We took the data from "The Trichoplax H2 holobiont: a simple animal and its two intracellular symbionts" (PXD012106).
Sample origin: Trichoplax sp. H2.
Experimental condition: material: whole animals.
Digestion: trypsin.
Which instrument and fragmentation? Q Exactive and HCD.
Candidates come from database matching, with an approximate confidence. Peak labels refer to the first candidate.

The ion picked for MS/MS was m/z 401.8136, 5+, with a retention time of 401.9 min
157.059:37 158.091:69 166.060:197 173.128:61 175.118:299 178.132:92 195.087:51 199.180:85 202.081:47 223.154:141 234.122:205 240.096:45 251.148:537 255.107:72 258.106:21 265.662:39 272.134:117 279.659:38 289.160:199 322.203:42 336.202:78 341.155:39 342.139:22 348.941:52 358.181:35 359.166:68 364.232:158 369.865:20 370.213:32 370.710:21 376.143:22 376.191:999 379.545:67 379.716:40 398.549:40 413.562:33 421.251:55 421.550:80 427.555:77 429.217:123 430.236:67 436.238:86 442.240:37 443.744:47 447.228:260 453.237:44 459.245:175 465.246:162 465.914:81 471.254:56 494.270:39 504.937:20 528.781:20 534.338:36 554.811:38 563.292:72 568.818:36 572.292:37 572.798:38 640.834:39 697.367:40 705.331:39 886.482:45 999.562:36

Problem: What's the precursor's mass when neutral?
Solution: 2004.032 Da, which is the difference m/z − 1.00728 multiplied by 5.

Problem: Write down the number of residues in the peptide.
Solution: 19 residues.

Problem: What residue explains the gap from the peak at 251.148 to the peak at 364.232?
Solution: The match is leucine or isoleucine (L/I): gap 113.084, residue mass 113.084.

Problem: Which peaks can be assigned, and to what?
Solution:
  158.091 y1-NH3
  175.118 y1
  195.087 internal-GH
  202.081 internal-SN
  223.154 a2
  251.148 b2
  272.134 y2-NH3
  289.160 y2
  336.202 b6(2+)
  358.181 y3-H2O
  359.166 y3-NH3
  364.232 b3
  370.710 b7-H2O(2+)
  376.191 y3
  379.545 b11(3+)
  379.716 b7(2+)
  421.251 internal-HLIG
  429.217 y4-H2O
  442.240 b13(3+)
  447.228 y4
  471.254 b14(3+)
  534.338 b5
  568.818 b11(2+)
  697.367 b14-H2O(2+)
  999.562 b10

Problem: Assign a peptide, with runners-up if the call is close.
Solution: IHLIGHSLGAHTSSFASNR, probability 99%

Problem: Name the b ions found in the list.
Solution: b2, b3, b5, b6, b7, b10, b11, b13 and b14.